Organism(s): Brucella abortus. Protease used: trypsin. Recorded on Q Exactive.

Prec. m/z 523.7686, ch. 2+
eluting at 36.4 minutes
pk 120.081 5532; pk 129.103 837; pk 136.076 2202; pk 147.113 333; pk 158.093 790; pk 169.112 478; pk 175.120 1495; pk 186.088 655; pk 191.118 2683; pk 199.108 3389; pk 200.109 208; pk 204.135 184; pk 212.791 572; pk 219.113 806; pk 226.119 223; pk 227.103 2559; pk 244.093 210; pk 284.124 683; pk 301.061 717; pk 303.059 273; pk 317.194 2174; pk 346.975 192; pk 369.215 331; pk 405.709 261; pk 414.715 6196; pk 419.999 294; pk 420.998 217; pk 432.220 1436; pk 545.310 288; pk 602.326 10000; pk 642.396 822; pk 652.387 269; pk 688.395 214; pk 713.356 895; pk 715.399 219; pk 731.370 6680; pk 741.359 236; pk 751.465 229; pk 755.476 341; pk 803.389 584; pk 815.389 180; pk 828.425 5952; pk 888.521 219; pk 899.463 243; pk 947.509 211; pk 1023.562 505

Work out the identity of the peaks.
m/z 120.081: imm(F)
m/z 158.093: y1-NH3
m/z 175.120: y1
m/z 191.118: a2
m/z 199.108: internal-PE-CO
m/z 200.109: internal-PE-CO iso1
m/z 219.113: b2
m/z 227.103: internal-PE
m/z 284.124: internal-PEG
m/z 317.194: y3
m/z 405.709: y8-H2O²⁺
m/z 414.715: y8²⁺
m/z 432.220: y4
m/z 545.310: y5
m/z 602.326: y6
m/z 713.356: y7-H2O
m/z 731.370: y7
m/z 828.425: y8
m/z 899.463: y9

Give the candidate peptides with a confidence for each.
FAPEGLDAAR
Chance of being right: 0.99

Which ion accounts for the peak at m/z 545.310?
At m/z 545.310 the ion is y5, which denotes the last 5 residues (LDAAR), charge 1+.